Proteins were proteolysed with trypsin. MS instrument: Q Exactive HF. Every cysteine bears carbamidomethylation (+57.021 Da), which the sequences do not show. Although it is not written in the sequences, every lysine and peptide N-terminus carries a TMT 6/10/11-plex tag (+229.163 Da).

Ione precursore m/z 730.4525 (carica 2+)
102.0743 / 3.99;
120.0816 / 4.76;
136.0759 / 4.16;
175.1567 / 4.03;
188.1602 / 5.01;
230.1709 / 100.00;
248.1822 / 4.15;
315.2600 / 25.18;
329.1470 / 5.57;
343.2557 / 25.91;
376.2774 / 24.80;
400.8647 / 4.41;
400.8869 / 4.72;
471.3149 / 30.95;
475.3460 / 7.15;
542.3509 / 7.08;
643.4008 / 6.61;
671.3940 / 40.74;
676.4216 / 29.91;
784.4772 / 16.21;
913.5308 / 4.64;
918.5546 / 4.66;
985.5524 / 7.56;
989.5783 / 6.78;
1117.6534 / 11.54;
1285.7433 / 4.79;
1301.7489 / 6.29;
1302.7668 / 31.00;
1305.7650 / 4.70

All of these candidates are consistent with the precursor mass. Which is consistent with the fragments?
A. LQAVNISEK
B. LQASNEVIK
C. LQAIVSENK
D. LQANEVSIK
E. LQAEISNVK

Which one? E, LQAEISNVK. Matched b and y ion counts: 7 for A, 7 for B, 7 for C, 7 for D and 12 for E.

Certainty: very high, 99%
Ions assigned:
whole tag: 230.1709
a1: 315.2600
int(QAE): 329.1470
b1: 343.2557
y1: 376.2774
b2: 471.3149
y2: 475.3460
b3: 542.3509
a4: 643.4008
b4: 671.3940
y4: 676.4216
b5: 784.4772
y6: 918.5546
b7: 985.5524
y7: 989.5783
y8: 1117.6534